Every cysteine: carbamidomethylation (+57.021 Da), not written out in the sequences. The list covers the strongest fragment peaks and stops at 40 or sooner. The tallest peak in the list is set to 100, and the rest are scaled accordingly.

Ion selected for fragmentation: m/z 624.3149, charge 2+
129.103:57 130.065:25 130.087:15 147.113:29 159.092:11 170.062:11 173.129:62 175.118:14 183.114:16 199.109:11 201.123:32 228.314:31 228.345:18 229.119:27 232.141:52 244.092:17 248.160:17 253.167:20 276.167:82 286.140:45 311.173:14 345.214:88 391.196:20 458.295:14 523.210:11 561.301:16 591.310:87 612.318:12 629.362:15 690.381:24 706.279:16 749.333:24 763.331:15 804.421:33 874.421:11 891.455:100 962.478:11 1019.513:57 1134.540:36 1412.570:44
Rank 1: LDGASNVTVDTR (secure)
PTMs: none
Elemental formula: C50H86N16O21
Calculated mass: 1246.6153 Da
Precursor error: -0.1 ppm
Backbone bonds with an ion: 10 of 11
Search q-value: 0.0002
Residues the ladder does not order: T8-V9
Identified fragments: y1 +R 175.118, y2 +T 276.167, y3 +D 391.196, y5 +TV 591.310, y6 +V 690.381, y7 +N 804.421, y8 +S 891.455, y10 +GA 1019.513, y11 +D 1134.540, b2 +LD 229.119, b3 +G 286.140, y8-NH3 874.421, a2 201.123, DGA internal 244.092

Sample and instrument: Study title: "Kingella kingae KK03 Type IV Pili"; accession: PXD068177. Species sampled: Kingella kingae PYKK081. Recorded for this sample: strain: KK03; genotype: wild type; material: purified type IV pili; medium: chocolate agar. Digestion of the proteins employed trypsin. The data come from Orbitrap Exploris 480.